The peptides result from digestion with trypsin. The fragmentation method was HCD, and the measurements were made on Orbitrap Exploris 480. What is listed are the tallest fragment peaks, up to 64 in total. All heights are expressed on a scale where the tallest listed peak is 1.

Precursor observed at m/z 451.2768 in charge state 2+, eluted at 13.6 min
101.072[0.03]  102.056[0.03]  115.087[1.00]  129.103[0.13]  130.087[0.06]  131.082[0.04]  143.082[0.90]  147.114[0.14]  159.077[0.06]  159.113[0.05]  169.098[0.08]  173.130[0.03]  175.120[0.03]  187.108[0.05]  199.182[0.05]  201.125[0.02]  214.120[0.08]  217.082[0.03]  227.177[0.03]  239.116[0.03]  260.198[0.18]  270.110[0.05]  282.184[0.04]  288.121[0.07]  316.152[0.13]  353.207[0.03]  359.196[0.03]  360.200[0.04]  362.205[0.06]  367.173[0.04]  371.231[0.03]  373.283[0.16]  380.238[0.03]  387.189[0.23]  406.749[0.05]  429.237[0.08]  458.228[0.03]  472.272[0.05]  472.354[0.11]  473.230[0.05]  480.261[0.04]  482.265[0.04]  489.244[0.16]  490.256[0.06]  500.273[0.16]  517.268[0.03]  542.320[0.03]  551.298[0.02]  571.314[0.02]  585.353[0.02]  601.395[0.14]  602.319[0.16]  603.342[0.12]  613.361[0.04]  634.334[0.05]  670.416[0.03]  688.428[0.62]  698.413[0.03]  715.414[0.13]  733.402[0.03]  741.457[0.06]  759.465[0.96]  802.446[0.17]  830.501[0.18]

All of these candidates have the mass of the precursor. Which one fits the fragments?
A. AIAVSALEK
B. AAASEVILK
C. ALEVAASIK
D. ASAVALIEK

B fits best.

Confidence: 0.99
Fragment assignments: 147.114 -> y1 +K | 260.198 -> y2 +L | 373.283 -> y3 +I | 472.354 -> y4 +V | 601.395 -> y5 +E | 688.428 -> y6 +S | 759.465 -> y7 +A | 380.238 -> y7^2+ | 830.501 -> y8 +A | 143.082 -> b2 +AA | 214.120 -> b3 +A | 129.103 -> y1-18 | 130.087 -> y1-17 | 670.416 -> y6-18 | 741.457 -> y7-18 | 371.231 -> y7-18^2+ | 406.749 -> y8-18^2+ | 115.087 -> a2 | 131.082 -> internal AS-28 | 159.077 -> internal AS | 199.182 -> internal IL-28 | 217.082 -> internal SE | 227.177 -> internal IL | 270.110 -> internal ASE-18 | 288.121 -> internal ASE | 316.152 -> internal SEV | 387.189 -> internal ASEV | 429.237 -> internal SEVI | 102.056 -> E immonium
Likely co-fragmented peptide: VSLIEQGR (2+, m/z 451.26): 175.120 -> y1 | 187.108 -> b2 | 360.200 -> y3 | 489.244 -> y4 | 542.320 -> b5 | 715.414 -> y6 | 802.446 -> y7